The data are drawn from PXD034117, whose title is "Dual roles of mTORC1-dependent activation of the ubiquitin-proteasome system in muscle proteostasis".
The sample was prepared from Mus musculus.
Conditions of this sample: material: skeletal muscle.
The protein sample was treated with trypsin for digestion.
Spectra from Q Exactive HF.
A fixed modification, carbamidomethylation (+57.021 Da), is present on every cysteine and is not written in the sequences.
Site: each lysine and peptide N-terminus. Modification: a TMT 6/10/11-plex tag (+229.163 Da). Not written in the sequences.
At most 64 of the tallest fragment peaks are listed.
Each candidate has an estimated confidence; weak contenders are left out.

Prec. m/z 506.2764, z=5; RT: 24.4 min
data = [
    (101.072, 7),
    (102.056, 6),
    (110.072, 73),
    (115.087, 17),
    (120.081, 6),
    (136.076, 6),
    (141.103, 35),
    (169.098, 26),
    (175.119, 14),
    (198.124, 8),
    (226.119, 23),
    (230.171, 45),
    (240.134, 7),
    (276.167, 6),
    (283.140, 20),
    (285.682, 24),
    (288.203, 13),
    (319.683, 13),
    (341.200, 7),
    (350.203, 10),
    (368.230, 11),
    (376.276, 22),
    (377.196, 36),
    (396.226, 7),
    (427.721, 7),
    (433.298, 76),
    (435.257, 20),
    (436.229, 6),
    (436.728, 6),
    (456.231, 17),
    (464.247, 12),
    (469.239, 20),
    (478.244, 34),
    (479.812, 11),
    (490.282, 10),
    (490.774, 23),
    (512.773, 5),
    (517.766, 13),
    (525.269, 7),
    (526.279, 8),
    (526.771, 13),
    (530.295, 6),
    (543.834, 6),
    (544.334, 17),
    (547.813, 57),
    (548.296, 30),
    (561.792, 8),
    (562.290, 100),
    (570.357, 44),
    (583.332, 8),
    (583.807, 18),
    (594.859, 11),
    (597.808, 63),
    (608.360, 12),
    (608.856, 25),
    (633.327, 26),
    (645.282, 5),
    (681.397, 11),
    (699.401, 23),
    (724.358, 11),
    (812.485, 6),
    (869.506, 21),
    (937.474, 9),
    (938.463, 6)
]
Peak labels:
376.276	y1
433.298	y2
570.357	y3
285.682	y3++
699.401	y4
350.203	y4++
812.485	y5
869.506	y6
435.257	y6++
547.813	y8++
583.332	y9++
319.683	b3++
377.196	b4++
427.721	b5++
478.244	b6++
526.771	b7++
562.290	b8++
597.808	b9++
633.327	b10++
681.397	y4-H2O
341.200	y4-H2O++
490.282	y7-H2O++
490.774	y7-NH3++
937.474	b6-H2O
938.463	b6-NH3
469.239	b6-H2O++
517.766	b7-H2O++
141.103	internal PA-CO
169.098	internal PA
198.124	internal PQ-CO
226.119	internal PQ
240.134	internal PAA
283.140	internal PQG
396.226	internal PQGL
525.269	internal PQGLE
101.072	imm(Q)
102.056	imm(E)
110.072	imm(H)
230.171	cleaved tag
First choice: HRDDTTPAAAPAPQGLEHGK 99%
Modifications: only the fixed ones
Elemental formula: C103[13C]8H177N31[15N]2O34
Theoretical neutral mass: 2526.3345 Da
Error: +4.4 ppm
Matched intensity: 77%
Backbone bonds with an ion: 16 of 19
Protein: FAD-linked sulfhydryl oxidase ALR (Gfer, P56213)
Residues: 42-61